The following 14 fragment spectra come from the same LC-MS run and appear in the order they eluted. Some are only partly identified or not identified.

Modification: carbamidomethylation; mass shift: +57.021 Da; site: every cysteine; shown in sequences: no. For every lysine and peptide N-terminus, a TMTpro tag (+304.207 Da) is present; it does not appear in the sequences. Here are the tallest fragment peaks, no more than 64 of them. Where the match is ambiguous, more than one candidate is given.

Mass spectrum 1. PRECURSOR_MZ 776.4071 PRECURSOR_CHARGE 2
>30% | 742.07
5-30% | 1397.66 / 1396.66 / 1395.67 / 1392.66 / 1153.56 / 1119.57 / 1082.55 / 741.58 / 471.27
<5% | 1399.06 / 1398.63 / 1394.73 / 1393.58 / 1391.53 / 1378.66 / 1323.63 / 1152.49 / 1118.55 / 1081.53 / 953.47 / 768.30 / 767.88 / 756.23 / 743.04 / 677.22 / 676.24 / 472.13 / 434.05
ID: EGGQYLEAPQR [0.75]
Marked peaks:
471.27  y4
472.13  y4 M+1
1081.53  b7

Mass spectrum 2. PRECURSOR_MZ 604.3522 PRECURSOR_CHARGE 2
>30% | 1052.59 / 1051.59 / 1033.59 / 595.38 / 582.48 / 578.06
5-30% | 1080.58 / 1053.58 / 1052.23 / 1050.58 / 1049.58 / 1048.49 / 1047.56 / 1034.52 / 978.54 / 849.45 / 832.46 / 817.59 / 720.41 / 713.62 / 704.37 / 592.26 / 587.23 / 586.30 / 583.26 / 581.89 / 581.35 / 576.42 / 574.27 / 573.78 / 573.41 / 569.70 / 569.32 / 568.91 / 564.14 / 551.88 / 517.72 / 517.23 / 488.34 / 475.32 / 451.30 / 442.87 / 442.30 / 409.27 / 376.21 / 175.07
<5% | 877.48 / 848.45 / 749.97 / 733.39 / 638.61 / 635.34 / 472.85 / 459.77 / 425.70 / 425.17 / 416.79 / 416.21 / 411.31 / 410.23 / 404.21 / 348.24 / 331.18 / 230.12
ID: none found

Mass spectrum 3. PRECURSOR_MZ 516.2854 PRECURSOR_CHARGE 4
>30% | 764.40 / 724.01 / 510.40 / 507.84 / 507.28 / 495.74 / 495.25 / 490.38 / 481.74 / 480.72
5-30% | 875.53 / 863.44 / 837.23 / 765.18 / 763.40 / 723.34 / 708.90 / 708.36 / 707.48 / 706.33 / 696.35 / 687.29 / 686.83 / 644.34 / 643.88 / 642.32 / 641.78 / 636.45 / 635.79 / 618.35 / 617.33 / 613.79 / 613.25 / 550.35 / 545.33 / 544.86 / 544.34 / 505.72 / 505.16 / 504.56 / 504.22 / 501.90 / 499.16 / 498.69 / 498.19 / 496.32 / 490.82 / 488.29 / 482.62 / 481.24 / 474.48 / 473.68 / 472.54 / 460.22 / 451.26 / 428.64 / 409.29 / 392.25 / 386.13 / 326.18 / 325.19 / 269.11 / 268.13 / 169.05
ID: SPQYGHVGRPELVYR [0.60]
Marked peaks:
392.25  b1
495.74  y8^2
544.86  y9^2
550.35  y4
613.25  y10^2
617.33  b3
618.35  b3 M+1
641.78  y11^2
643.88  b9^2
723.34  y12^2
763.40  b4-NH3

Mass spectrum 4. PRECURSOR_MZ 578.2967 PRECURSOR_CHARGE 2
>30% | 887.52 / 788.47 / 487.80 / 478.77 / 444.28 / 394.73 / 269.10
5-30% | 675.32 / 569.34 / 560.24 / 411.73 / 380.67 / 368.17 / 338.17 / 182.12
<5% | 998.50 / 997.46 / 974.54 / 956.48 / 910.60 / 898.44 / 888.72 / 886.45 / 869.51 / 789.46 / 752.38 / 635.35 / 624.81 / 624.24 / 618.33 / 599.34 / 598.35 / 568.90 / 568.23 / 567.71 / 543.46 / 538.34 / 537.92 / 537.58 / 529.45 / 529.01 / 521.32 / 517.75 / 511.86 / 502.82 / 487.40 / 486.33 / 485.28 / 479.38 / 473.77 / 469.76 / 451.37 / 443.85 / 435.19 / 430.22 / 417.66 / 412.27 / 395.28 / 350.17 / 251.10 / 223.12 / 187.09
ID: unidentified

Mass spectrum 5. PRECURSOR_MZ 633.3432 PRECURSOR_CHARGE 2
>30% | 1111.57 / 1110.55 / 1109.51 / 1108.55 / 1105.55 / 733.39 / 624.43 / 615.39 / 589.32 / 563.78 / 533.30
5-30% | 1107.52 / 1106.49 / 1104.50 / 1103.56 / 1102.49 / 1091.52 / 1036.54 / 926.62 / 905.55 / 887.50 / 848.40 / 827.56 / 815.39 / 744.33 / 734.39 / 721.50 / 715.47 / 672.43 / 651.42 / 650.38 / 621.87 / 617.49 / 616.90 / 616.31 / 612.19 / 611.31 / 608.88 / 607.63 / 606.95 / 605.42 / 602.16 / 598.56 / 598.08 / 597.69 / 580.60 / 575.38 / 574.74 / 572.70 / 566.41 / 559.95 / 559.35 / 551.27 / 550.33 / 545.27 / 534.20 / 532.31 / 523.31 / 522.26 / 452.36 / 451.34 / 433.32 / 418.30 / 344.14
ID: LDAETAWR [0.45]; else LWETAGER [0.15]
Marked peaks for the leading candidate:
344.14  y2-NH3
418.30  b1
533.30  y4 or b2
624.43  parent-H2O^2
733.39  y6
734.39  y6 M+1
848.40  y7
887.50  b6-H2O
905.55  b6
1091.52  b7

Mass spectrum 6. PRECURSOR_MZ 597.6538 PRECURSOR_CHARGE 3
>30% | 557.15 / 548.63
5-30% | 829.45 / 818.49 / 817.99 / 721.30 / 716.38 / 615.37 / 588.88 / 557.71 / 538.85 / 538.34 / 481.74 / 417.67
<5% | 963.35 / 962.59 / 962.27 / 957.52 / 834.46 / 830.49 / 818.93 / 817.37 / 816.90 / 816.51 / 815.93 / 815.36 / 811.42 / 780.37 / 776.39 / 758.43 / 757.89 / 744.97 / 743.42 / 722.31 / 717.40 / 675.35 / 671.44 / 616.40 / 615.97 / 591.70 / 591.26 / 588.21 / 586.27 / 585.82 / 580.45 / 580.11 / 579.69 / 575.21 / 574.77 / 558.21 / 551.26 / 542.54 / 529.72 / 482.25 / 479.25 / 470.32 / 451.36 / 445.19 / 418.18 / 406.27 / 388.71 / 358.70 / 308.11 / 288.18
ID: none found

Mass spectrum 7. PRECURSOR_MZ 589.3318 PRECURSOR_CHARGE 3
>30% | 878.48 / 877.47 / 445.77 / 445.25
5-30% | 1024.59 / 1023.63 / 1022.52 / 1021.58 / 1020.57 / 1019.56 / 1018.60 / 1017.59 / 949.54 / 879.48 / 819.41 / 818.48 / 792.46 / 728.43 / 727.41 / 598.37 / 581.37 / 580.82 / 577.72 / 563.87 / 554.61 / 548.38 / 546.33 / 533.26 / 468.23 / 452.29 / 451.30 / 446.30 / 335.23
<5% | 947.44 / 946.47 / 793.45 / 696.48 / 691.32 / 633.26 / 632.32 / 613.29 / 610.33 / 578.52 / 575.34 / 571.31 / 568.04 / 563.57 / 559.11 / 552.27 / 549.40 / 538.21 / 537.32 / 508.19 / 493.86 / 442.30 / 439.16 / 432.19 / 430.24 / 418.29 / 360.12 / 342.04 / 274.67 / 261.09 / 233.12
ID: LDGTWPPM[+15.9949]PK [0.75]
Marked peaks:
418.29  b1
445.25  y5^2
451.30  y1
533.26  b2
548.38  y2
549.40  y2 M+1
691.32  b4
792.46  y4
793.45  y4 M+1
877.47  b5

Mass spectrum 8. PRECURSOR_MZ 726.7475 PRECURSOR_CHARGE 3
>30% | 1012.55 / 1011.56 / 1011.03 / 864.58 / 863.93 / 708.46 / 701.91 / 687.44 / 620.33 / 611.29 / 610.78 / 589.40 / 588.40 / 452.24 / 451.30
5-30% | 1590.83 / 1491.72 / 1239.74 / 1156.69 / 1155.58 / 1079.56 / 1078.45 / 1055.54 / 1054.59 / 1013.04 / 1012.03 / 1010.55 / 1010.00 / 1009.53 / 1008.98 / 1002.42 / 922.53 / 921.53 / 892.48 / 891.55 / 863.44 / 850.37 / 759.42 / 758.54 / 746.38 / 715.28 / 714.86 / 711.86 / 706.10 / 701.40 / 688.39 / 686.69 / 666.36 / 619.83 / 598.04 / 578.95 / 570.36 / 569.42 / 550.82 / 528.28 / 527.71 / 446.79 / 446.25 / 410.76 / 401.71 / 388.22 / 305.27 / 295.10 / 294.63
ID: no confident match

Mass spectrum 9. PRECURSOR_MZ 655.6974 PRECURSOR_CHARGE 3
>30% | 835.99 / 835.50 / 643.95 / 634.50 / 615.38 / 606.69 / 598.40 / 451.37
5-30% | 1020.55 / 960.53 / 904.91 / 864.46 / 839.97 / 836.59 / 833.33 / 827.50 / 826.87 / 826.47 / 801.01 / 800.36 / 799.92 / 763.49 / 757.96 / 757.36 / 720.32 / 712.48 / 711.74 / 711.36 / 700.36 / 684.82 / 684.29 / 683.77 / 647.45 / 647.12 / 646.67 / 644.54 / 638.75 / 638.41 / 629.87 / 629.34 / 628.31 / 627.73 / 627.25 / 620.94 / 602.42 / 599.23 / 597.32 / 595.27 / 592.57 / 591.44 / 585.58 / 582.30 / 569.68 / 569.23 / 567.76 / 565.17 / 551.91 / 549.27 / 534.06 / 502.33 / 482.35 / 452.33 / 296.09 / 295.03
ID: no peptide assigned

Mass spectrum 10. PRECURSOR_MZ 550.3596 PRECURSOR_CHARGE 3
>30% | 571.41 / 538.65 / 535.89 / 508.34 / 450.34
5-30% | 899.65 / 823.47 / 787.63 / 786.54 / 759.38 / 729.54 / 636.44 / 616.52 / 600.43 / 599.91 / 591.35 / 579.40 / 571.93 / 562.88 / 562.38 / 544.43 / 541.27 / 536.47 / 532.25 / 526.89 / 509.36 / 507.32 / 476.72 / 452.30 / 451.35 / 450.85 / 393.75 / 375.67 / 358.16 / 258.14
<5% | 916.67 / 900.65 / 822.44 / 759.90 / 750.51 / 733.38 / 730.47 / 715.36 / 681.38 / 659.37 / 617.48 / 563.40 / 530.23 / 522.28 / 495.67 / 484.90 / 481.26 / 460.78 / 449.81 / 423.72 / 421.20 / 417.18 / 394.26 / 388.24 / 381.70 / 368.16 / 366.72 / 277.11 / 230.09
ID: VVILGLNGAGK [0.90]
Marked peaks:
393.75  b5^2
450.34  b6^2
451.35  y1
460.78  y7^2
507.32  b7^2
508.34  y2
509.36  y2 M+1
535.89  b8^2
544.43  parent-H2O^3
562.38  y3-NH3 or b9-H2O^2
571.41  b9^2
579.40  y3
599.91  b10^2
616.52  b3
617.48  b3 M+1
636.44  y4
729.54  b4
730.47  b4 M+1
750.51  y5
786.54  b5
787.63  b5 M+1
899.65  b6
900.65  b6 M+1

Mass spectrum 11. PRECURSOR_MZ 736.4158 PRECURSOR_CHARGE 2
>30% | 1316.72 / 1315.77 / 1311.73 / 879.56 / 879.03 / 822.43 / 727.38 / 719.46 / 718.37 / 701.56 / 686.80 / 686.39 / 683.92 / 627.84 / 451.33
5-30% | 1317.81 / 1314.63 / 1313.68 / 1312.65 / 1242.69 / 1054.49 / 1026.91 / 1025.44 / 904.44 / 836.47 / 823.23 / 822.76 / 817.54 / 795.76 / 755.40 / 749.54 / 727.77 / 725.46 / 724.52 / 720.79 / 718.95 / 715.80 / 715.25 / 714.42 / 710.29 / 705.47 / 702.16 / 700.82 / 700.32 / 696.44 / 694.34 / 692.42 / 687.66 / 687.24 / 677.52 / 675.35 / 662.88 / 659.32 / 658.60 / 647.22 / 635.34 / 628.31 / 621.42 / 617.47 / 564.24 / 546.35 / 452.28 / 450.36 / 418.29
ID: none found

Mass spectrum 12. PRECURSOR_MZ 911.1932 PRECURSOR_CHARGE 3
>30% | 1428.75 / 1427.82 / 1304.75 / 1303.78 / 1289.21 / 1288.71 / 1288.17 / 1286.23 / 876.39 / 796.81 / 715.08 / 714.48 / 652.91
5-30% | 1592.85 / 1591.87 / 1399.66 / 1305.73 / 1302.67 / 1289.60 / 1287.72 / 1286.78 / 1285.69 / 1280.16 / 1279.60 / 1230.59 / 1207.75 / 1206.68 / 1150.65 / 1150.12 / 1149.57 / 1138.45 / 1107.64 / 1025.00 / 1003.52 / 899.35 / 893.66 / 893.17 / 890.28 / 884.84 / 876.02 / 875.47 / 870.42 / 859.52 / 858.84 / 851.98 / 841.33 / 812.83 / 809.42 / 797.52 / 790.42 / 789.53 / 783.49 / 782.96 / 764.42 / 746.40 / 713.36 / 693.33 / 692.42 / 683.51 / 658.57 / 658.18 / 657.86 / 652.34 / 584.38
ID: no confident match

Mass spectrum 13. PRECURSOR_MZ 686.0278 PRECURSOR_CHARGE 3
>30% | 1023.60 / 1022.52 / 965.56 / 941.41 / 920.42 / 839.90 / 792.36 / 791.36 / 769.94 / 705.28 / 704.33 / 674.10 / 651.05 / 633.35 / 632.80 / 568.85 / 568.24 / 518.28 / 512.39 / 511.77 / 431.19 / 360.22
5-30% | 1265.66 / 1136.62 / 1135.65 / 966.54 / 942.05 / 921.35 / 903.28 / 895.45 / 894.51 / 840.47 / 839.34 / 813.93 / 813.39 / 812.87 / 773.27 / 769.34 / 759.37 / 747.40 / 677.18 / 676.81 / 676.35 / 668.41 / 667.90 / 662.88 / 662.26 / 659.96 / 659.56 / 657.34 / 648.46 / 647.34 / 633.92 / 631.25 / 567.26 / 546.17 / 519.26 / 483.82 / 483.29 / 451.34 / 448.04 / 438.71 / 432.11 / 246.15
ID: no peptide assigned

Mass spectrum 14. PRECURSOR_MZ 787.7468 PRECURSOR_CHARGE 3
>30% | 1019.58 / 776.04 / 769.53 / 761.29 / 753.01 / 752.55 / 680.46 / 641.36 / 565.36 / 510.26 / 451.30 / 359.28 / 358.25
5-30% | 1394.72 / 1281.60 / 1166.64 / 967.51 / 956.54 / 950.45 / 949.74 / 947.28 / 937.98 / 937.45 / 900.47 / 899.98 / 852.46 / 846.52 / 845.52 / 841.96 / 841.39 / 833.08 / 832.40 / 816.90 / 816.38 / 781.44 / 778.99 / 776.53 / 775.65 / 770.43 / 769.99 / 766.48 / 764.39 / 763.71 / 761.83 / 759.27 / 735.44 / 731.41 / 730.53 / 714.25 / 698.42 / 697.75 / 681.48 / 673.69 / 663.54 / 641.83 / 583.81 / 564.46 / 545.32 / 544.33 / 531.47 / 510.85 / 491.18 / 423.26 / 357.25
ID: not identified

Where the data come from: This sample is of Streptomyces formicae origin. Experimental condition: material: whole-cell biomass; medium: SFM agar; time: 5 days growth. Protease for the digest: trypsin. For these measurements the instrument was Orbitrap Eclipse and fragmentation was done by CID. Fragment tolerance: 0.5 m/z.